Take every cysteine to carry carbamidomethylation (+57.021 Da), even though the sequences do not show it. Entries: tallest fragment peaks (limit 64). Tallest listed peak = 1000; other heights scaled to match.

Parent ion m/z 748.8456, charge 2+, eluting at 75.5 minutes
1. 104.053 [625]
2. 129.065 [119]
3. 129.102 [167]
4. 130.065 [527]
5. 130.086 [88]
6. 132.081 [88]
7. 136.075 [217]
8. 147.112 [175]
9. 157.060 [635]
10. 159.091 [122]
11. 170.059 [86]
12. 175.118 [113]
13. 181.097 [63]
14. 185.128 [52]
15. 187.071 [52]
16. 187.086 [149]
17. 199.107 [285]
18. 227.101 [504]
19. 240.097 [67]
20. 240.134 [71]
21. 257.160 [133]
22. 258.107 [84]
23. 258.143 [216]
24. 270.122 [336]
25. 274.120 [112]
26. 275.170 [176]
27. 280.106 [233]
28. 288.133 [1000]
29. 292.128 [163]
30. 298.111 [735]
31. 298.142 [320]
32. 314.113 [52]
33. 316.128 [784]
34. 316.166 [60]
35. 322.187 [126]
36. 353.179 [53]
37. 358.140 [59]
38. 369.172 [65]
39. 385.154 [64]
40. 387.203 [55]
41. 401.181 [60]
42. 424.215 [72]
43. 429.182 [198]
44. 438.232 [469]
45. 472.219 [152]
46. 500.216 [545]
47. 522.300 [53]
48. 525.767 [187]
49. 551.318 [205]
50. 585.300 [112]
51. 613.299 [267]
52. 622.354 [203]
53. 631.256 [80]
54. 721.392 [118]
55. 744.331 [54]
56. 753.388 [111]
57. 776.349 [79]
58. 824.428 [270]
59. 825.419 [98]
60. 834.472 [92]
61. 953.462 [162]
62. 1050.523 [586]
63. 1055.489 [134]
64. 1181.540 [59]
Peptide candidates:
1) EWMPEAMAIYQK, probability 0.99
Mods: none
Elemental formula: C68H101N15O19S2
Theoretical neutral mass: 1495.6840 Da
Mass error: -4.9 ppm
Share of listed intensity explained: 65%
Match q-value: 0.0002
Protein's organism: Nitrospira moscoviensis
Neutral mass: 1495.677 Da
Stretches of unproven order: E1-W2
Fragment ions: 104.053 immonium M, 129.102 y1-H2O, 130.086 y1-NH3, 136.075 immonium Y, 147.112 y1, 159.091 immonium W, 185.128 int AI, 199.107 int PE-CO, 227.101 int PE, 257.160 y2-H2O, 258.143 y2-NH3, 274.120 int AMA, 275.170 y2, 288.133 a2, 292.128 int YQ, 298.111 b2-H2O, 316.128 b2, 316.166 int MAI, 358.140 int MPE, 387.203 int AMAI, 438.232 y3, 500.216 int PEAMA, 525.767 y9++, 551.318 y4, 613.299 int PEAMAI, 622.354 y5, 753.388 y6, 824.428 y7, 953.462 y8, 1050.523 y9

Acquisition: Origin (species): Nitrospira moscoviensis. Recorded for this sample: run type: fraction series; strain: M-1; genome: NZ_CP011801.1; material: cells; medium: NOB mineral salts medium with nitrite; setting: membrane bioreactor, steady state; extract: soluble protein fraction, high pH reversed-phase fractionated; fraction: high pH fraction 5. Cleaved with trypsin. What were the spectra measured on? Q Exactive.